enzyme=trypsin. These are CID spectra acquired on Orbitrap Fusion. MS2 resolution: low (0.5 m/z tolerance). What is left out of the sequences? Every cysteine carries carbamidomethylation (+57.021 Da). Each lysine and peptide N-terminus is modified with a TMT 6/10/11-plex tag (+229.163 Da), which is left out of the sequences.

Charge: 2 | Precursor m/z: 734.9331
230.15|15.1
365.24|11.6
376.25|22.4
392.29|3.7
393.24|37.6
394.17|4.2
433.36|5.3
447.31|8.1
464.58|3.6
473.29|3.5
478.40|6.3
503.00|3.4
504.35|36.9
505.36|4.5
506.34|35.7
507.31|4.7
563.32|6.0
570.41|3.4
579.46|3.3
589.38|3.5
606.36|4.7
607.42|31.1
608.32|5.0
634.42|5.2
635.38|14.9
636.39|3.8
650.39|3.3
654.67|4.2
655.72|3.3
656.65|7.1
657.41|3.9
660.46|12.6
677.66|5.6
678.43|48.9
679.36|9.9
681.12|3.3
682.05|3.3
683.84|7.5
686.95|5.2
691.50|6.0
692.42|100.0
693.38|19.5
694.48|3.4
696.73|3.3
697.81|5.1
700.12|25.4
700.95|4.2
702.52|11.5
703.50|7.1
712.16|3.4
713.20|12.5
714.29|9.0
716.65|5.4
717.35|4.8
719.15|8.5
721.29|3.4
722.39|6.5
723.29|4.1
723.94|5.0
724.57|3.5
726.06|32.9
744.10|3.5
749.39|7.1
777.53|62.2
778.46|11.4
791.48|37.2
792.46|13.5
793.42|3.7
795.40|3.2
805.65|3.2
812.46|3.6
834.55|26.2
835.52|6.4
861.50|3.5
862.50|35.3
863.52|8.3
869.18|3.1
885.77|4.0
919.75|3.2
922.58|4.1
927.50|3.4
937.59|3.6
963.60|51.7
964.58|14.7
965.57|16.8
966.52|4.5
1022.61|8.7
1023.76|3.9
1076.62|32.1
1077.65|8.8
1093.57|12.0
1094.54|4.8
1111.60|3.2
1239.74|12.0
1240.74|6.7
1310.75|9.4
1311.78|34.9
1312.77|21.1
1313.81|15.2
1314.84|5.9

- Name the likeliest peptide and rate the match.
  YLTAVGMGAK
Match probability: 99%

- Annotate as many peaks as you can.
  376.25 = y1; 447.31 = y2; 504.35 = y3; 635.38 = y4; 692.42 = y5; 791.48 = y6; 862.50 = y7; 963.60 = y8; 1076.62 = y9; 393.24 = b1; 506.34 = b2; 607.42 = b3; 678.43 = b4; 777.53 = b5; 834.55 = b6; 965.57 = b7; 1022.61 = b8; 1093.57 = b9; 589.38 = b3-H2O; 660.46 = b4-H2O; 365.24 = a1; 478.40 = a2; 579.46 = a3; 650.39 = a4; 937.59 = a7; 726.06 = precursor-H2O^2; 394.17 = b1 13C; 505.36 = y3 13C; 507.31 = b2 13C; 608.32 = b3 13C; 636.39 = y4 13C; 679.36 = b4 13C; 693.38 = y5 13C; 778.46 = b5 13C; 792.46 = y6 13C; 835.52 = b6 13C; 863.52 = y7 13C; 964.58 = y8 13C; 966.52 = b7 13C; 1023.76 = b8 13C; 1077.65 = y9 13C; 1094.54 = b9 13C

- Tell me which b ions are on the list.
  b1, b2, b3, b4, b5, b6, b7, b8 and b9.

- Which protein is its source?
  Ephrin type-A receptor 2 (EPHA2, P29317), residues 334 to 343.

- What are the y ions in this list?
  y1, y2, y3, y4, y5, y6, y7, y8 and y9.